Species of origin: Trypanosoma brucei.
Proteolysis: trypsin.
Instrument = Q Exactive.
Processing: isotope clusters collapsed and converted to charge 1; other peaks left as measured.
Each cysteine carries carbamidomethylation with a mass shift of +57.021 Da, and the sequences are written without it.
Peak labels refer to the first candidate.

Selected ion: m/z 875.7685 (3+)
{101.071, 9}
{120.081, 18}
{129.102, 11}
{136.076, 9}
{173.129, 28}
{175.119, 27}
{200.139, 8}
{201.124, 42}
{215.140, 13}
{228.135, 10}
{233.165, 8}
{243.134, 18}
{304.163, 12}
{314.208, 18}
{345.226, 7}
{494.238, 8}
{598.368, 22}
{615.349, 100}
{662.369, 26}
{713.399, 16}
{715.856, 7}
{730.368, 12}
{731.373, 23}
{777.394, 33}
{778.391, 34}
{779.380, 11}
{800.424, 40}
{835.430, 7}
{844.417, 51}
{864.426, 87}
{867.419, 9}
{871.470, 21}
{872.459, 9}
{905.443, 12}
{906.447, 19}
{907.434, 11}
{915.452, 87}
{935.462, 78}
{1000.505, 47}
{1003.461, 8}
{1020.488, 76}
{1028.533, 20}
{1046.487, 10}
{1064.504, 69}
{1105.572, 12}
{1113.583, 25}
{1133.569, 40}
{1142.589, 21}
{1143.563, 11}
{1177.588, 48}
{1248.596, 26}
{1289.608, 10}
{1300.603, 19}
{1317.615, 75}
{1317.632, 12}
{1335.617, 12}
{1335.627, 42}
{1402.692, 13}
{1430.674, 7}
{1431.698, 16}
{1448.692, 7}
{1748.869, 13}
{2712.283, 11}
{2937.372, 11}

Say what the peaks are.
175.119 -> y1 +R | 345.226 -> y3 +VA | 662.369 -> y6 +GIM(ox) | 777.394 -> y7 +N(deam) | 864.426 -> y8 +S | 935.462 -> y9 +A | 1064.504 -> y10 +E | 1177.588 -> y11 +I | 243.134 -> b2 +IE | 494.238 -> b4 +NH | 778.391 -> b7 +QGV | 906.447 -> b8 +Q | 1020.488 -> b9 +N | 1133.569 -> b10 +I | 1248.596 -> b11 +D | 1335.627 -> b12 +S | 598.368 -> y6-64 | 713.399 -> y7-64 | 800.424 -> y8-64 | 871.470 -> y9-64 | 1000.505 -> y10-64 | 1046.487 -> y10-18 | 1113.583 -> y11-64 | 915.452 -> y17-18^2 | 1003.461 -> b9-17 | 1317.615 -> b12-18 | 1431.698 -> b13-17 | 715.856 -> b13-18^2 | 215.140 -> a2 | 1105.572 -> a10 | 173.129 -> int(SI-28) | 200.139 -> int(VQ-28) | 201.124 -> int(SI) | 228.135 -> int(VQ) | 314.208 -> int(SII) | 101.071 -> Q immonium

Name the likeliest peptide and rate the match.
IENHQGVQNIDSIIEASN(deam)GIM(ox)VAR, 99%

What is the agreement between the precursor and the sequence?
theoretical_mz=875.7694; error=-1.1 ppm.

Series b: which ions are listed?
b2, b4, b7, b8, b9, b10, b11 and b12.

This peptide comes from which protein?
Pyruvate kinase 1 (PYK1, P30615), residues 240 to 263 (other genes whose proteins hold it: 1).

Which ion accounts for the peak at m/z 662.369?
m/z 662.369, ion y6, the last 6 residues (GIMVAR), charge 1+.